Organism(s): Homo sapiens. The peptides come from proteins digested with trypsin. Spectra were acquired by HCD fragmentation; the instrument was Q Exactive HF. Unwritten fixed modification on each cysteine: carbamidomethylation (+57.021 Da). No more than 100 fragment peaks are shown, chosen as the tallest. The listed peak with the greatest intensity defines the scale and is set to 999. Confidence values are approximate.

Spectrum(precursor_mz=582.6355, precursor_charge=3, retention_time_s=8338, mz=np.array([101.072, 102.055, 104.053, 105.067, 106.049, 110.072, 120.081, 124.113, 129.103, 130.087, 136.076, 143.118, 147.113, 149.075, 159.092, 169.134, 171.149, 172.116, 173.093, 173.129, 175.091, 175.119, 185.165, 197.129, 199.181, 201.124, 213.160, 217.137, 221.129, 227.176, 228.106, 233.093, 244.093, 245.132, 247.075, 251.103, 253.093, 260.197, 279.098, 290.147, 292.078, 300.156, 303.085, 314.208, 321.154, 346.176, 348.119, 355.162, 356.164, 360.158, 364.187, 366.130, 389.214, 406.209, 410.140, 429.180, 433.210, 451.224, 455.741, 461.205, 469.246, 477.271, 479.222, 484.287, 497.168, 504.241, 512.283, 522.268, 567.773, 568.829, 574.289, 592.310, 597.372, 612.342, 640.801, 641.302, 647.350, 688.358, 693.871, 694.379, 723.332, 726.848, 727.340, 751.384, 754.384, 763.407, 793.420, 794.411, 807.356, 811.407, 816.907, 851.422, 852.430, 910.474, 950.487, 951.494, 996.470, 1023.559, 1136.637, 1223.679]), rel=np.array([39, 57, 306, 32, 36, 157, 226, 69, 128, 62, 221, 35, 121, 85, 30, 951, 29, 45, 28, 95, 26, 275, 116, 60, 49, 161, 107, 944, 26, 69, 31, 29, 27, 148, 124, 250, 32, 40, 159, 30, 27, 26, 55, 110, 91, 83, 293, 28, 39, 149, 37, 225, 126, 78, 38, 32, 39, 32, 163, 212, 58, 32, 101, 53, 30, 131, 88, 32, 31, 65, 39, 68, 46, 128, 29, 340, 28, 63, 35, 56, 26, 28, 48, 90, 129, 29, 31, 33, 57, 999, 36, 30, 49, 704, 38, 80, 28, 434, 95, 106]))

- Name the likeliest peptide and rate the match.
  IMDYSLLVGIHDVDR 0.99

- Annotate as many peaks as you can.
  104.053,immonium M
110.072,immonium H
136.076,immonium Y
173.129,SL-CO internal
175.119,y1
185.165,LV-CO internal
199.181,LL-CO internal
201.124,SL internal
213.160,LV internal
217.137,a2
227.176,LL internal
233.093,YS-H2O internal
245.132,b2
247.075,MD internal
251.103,YS internal
253.093,HD internal
279.098,DY internal
290.147,y2
314.208,SLL internal
321.154,y5++
346.176,YSL-H2O internal
348.119,DYS-H2O internal
360.158,b3
364.187,YSL internal
366.130,DYS internal
389.214,y3
406.209,y7++
410.140,MDY internal
455.741,y8++
477.271,YSLL internal
497.168,MDYS internal
504.241,y4
512.283,y9++
568.829,y10++
612.342,y11++
641.302,y5
693.871,y12++
723.332,b6
751.384,y13++
754.384,y6
811.407,y7
816.907,y14++
910.474,y8
1023.559,y9
1136.637,y10
1223.679,y11

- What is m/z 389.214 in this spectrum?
  The ion at m/z 389.214 is y3, corresponding to the last 3 residues (VDR), charge 1+.

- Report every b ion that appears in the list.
  b2, b3 and b6.

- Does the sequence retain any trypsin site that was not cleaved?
  No, none.